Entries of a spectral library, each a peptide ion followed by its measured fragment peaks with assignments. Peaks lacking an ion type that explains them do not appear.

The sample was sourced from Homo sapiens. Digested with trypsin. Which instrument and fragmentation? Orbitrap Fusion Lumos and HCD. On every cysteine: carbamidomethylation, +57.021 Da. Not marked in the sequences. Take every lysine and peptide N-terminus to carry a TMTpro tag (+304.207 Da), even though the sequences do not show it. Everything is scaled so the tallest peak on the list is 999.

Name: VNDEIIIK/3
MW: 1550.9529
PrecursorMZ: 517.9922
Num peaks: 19
199.181 96 int. II-CO
227.175 20 int. II
245.077 27 int. DE
282.706 19 y2++
305.215 45 intact tag
376.289 19 a1
404.284 122 b1
451.321 666 y1
564.405 604 y2
616.327 15 b3-NH3
633.353 337 b3
677.489 219 y3
734.401 100 a4
745.370 12 b4-NH3
762.395 999 b4
790.573 18 y4
847.485 84 a5
875.479 482 b5
988.563 66 b6
Est. probability: 99%

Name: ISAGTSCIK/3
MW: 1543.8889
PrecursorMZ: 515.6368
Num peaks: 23
248.070 45 int. SC
305.214 76 intact tag
390.303 28 a1
418.299 116 b1
451.320 999 y1
487.320 53 b2-H2O
505.331 145 b2
548.373 27 a3
558.357 33 b3-H2O
564.404 347 y2
576.368 165 b3
605.395 26 a4
633.389 272 b4
706.444 33 a5
716.427 66 b5-H2O
724.435 115 y3
734.437 110 b5
803.458 122 b6-H2O
811.466 31 y4
821.470 63 b6
953.504 29 a7
963.489 26 b7-H2O
981.499 41 b7
Est. probability: 99%

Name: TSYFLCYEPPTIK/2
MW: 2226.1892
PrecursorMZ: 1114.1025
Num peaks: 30
296.160 30 int. PPT
305.214 72 intact tag
406.262 89 b1
409.244 27 int. PPTI
451.320 357 y1
493.294 87 b2
564.404 96 y2
628.362 54 a3
638.348 57 b3-H2O
656.357 164 b3
665.452 63 y3
762.504 147 y4
775.430 68 a4
803.426 264 b4
841.545 37 y5-H2O
859.557 999 y5
888.514 42 a5
916.509 260 b5
970.589 55 y6-H2O
988.600 61 y6
1048.547 70 a6
1076.539 185 b6
1105.095 46 p-H2O++
1151.663 37 y7
1211.612 46 a7
1239.602 119 b7
1311.695 60 y8
1340.652 68 a8
1368.646 466 b8
1465.701 25 b9
Est. probability: 99%

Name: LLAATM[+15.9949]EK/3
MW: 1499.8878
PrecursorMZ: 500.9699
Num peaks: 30
231.080 43 int. TM[+15.9949]-H2O
249.090 105 int. TM[+15.9949]
259.075 34 int. M[+15.9949]E-H2O
277.085 37 int. M[+15.9949]E
281.680 35 y2-H2O++
305.214 125 intact tag
332.204 167 y3-CH4SO++
355.690 24 y3-NH3++
364.203 73 y3++
382.727 65 y4-CH4SO++
390.304 119 a1
414.727 28 y4++
418.299 498 b1
441.240 30 y5-H2O++
451.320 623 y1
479.637 67 p-CH4SO+++
503.388 30 a2
531.383 689 b2
562.352 191 y2-H2O
574.425 59 a3
580.363 697 y2
602.420 999 b3
645.462 51 a4
663.400 189 y3-CH4SO
673.457 565 b4
727.398 122 y3
756.494 240 b5-H2O
764.448 49 y4-CH4SO
774.505 118 b5
828.446 32 y4
Est. probability: 99%

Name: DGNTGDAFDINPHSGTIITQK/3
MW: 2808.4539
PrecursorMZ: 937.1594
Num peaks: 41
110.071 76 imm(H)
120.081 86 imm(F)
207.124 232 int. PH-CO
235.119 415 int. PH
305.214 132 intact tag
334.140 84 int. DAF
420.242 355 b1
451.320 421 y1
562.352 102 y2-NH3
579.379 216 y2
591.306 161 b3
593.304 105 int. PHSGTI
644.881 203 y9++
680.426 811 y3
684.403 153 y10-H2O++
692.355 154 b4
693.408 365 y10++
749.375 104 b5
793.510 647 y4
829.890 139 b13++
864.402 635 b6
873.408 91 b14++
873.909 146 b14++ M+1
906.594 200 y5
931.489 300 p-NH3+++
935.439 398 b7
943.439 114 b16-H2O++
1000.479 122 b17-NH3++
1007.642 102 y6
1064.663 440 y7
1065.527 72 b18++
1082.507 194 b8
1133.687 100 y8-H2O
1151.695 653 y8
1197.534 999 b9
1288.753 220 y9
1310.620 236 b10
1311.623 248 b10 M+1
1385.807 414 y10
1396.671 74 a11
1424.661 688 b11
Est. probability: 99%